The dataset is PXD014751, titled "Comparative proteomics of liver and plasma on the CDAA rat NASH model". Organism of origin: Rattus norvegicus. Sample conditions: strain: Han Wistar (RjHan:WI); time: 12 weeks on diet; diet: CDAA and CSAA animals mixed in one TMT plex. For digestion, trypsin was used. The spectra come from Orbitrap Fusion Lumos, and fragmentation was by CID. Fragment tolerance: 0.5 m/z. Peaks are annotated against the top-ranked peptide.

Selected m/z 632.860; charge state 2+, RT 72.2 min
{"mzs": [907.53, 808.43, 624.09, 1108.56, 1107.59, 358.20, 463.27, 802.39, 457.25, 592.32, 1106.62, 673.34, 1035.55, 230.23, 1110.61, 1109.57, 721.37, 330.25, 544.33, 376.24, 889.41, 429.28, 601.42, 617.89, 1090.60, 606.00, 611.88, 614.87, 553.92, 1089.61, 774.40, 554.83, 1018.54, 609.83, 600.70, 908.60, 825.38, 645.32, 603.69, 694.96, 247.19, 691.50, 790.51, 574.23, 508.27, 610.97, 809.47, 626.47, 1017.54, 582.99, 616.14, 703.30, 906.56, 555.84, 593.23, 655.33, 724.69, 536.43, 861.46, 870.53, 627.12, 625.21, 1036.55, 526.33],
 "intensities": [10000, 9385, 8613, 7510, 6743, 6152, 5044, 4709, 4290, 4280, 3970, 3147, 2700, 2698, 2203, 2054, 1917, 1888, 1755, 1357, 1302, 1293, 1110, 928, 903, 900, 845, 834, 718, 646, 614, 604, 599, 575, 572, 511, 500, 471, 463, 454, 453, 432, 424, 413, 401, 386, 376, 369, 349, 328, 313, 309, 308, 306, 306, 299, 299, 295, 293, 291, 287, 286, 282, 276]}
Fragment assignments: y1 +K(tmt) at 376.24, y2 +S at 463.27, y3 +E at 592.32, y4 +E at 721.37, y5 +S at 808.43, y6 +V at 907.53, b1 +(tmt)-Q at 358.20, b2 +V at 457.25, b3 +S at 544.33, b4 +E at 673.34, b5 +E at 802.39, b6 +S at 889.41, y3-H2O at 574.23, y4-H2O at 703.30, b3-H2O at 526.33, b4-H2O at 655.33, a1 at 330.25, a2 at 429.28, a4 at 645.32, a5 at 774.40, a6 at 861.46, precursor-H2O 2+ at 624.09, y3 isotope at 593.23, y5 isotope at 809.47, y6 isotope at 908.60
Peptide: (tmt)-QVSEESK(tmt) (confidence 0.99)
Elemental formula: C48[13C]8H95N11[15N]2O19 | Protein: SEC23-interacting protein (Sec23ip, A6IA18) | Position in protein: 621-627 | Taxon: Rattus norvegicus | Order not shown by the fragments: none